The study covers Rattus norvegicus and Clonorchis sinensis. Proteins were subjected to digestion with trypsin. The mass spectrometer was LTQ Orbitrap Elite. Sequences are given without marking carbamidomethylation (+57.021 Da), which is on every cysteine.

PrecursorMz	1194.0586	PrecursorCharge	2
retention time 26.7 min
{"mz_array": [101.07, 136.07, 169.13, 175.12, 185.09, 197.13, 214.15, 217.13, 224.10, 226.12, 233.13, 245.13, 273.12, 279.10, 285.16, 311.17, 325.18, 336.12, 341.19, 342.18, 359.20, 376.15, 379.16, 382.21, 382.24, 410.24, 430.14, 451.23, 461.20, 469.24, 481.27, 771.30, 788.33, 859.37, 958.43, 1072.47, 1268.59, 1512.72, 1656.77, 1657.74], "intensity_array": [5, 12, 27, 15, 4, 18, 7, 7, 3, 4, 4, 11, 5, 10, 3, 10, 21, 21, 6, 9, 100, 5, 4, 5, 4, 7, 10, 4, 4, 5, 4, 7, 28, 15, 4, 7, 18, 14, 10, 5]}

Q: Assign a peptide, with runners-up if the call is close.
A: YDGAPVQGSPFPVNVAPGCDPSR (prob. 0.99)

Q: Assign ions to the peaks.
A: y_1 (175.12) | y_3 (359.20) | y_7 (788.33) | y_8 (859.37) | y_9 (958.43) | y_10 (1072.47) | y_12 (1268.59) | y_14 (1512.72) | y_16 (1656.77) | b_2 (279.10) | b_3 (336.12) | y_2-NH3 (245.13) | y_3-H2O (341.19) | y_3-NH3 (342.18) | y_7-NH3 (771.30) | internal PV-CO (169.13) | internal SP (185.09) | internal PV (197.13) | internal GAP (226.12) | internal QGS (273.12) | internal VQG (285.16) | internal PVN (311.17) | internal PVQ (325.18) | internal PVQG (382.21) | internal PVNV (410.24) | internal PGCD (430.14) | internal PVQGS (469.24) | internal PVNVA (481.27) | immonium Q (101.07) | immonium Y (136.07)

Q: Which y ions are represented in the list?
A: y1, y3, y7, y8, y9, y10, y12, y14 and y16.

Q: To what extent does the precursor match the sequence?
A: Taking 1194.0579 as the calculated m/z, the error equals +0.6 ppm.

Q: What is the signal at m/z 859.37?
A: m/z 859.37: y_8, the last 8 residues (APGCDPSR), charge 1+.